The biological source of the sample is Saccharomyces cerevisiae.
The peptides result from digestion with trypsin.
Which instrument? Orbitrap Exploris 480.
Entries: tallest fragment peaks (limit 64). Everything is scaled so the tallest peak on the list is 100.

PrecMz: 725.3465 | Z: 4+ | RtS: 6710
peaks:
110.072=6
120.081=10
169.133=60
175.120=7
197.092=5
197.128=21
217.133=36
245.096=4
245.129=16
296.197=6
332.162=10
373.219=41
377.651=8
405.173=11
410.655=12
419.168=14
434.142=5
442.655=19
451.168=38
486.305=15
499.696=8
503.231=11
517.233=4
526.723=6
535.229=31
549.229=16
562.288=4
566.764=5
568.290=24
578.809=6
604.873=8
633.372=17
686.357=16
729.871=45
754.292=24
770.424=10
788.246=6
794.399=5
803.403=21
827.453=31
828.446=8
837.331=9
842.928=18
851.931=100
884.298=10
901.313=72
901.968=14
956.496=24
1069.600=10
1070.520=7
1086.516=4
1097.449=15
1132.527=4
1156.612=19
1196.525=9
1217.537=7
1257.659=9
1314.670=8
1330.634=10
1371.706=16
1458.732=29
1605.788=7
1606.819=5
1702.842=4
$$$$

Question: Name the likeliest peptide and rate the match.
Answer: IC(cam)HDNNM(ox)PVVPFSGGTSLEGHFLPTR (confident, 99%)

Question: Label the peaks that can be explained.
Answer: y16(2+) at 851.93 | PV-28 internal at 169.13 | y14(2+) at 729.87 | y3 at 373.22 | b7(2+) at 451.17 | PF-28 internal at 217.13 | y7 at 827.45 | y14 at 1458.73 | b6 at 754.29 | y8 at 956.50 | y16(3+) at 568.29 | y15(2+) at 803.40 | PV internal at 197.13 | b7-17(2+) at 442.66 | y10 at 1156.61 | y16-18(2+) at 842.93 | y5 at 633.37 | PF internal at 245.13 | y13 at 1371.71 | y13(2+) at 686.36 | b9(2+) at 549.23 | b9 at 1097.45 | y4 at 486.31 | y6 at 770.42 | imm F at 120.08 | PFS internal at 332.16 | b7-17 at 884.30 | b10 at 1196.53 | b7-64 at 837.33 | y11 at 1257.66 | b6(2+) at 377.65 | b8(2+) at 499.70 | y12 at 1314.67 | y15 at 1605.79 | y1 at 175.12 | y10(2+) at 578.81 | imm H at 110.07 | PVV internal at 296.20 | y15-18(2+) at 794.40 | b3-18(2+) at 197.09 | M(ox)P internal at 245.10 | b10-64 at 1132.53 | y16 at 1702.84